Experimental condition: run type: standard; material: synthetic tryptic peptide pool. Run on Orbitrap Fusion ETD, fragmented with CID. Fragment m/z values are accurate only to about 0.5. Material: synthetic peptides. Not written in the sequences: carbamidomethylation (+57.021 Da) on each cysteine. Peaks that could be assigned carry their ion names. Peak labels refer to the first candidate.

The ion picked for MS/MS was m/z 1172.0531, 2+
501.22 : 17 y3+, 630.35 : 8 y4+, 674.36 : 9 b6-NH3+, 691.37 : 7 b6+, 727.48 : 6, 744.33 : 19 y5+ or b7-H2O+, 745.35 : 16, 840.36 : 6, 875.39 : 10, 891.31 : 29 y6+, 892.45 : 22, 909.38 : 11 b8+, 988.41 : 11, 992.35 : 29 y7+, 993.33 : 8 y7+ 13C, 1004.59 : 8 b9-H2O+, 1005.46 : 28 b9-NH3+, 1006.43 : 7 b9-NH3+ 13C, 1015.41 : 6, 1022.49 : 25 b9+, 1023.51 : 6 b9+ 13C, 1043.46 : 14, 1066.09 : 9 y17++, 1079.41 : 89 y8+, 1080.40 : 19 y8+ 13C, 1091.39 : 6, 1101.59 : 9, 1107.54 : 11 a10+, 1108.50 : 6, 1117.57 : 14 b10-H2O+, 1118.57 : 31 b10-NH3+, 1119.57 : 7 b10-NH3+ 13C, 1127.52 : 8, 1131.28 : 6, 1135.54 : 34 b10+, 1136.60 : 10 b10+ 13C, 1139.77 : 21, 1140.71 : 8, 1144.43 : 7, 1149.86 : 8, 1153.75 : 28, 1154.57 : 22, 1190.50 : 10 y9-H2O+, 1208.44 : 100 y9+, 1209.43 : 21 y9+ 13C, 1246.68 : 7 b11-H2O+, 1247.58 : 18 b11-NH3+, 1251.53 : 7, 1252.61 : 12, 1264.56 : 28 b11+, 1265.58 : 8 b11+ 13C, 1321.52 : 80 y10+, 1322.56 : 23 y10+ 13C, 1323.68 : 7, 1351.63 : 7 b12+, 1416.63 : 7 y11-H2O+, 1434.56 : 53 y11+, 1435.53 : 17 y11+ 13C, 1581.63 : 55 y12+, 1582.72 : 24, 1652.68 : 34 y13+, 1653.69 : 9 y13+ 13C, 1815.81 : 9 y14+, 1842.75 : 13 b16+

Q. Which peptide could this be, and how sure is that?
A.
1. VLNSNYAFLLESTM[+15.9949]NEYYR | 0.99